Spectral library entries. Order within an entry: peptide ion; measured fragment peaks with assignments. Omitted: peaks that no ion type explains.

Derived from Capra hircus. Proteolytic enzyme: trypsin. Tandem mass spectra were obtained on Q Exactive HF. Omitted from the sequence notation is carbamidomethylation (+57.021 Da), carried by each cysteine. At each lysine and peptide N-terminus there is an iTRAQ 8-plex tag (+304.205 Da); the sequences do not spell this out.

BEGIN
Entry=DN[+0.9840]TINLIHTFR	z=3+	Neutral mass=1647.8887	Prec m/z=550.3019
Product m/z, I(rel), Ion
110.071, 779, imm. H
175.119, 337, y1
228.135, 129, IN internal
239.114, 224, HT internal
251.151, 135, IH internal
271.644, 122, y4-H2O++
280.651, 211, y4++
322.187, 100, y2
420.235, 387, b1
423.235, 346, y3
535.262, 1000, b2
543.266, 169, y4-NH3
560.294, 647, y4
618.297, 311, b3-H2O
636.310, 760, b3
673.378, 366, y5
749.397, 183, b4
786.455, 150, y6
863.437, 439, b5
900.501, 280, y7
END
Confidence: confident

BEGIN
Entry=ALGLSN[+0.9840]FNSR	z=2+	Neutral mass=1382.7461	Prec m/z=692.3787
Product m/z, I(rel), Ion
112.087, 72, imm. R-NH3
158.093, 107, y1-NH3
175.119, 324, y1
245.125, 87, y2-NH3
262.152, 114, y2
348.256, 56, a1
359.168, 90, y3-NH3
376.247, 542, b1
489.332, 99, b2
506.234, 73, y4-NH3
523.263, 1000, y4
546.351, 116, b3
638.293, 111, y5
659.438, 63, b4
861.497, 79, b6
895.426, 135, y8
1008.511, 160, y9
END
Confidence: confident

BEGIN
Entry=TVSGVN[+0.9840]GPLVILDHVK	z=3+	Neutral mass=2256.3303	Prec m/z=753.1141
Product m/z, I(rel), Ion
110.071, 894, imm. H
183.150, 185, PL-CO internal
211.145, 147, PL internal
237.136, 98, HV internal
253.095, 132, DH internal
305.211, 174, whole tag
310.213, 125, PLV internal
344.226, 166, y3++
366.177, 117, LDH internal
406.259, 236, b1
451.314, 715, y1
505.327, 208, b2
550.385, 352, y2
649.385, 287, b4
687.442, 357, y3
720.451, 110, a5
748.449, 433, b5
802.472, 250, y4
863.475, 256, b6
915.564, 128, y5
920.497, 1000, b7
1028.636, 161, y6
1130.636, 192, b9
END
Confidence: confident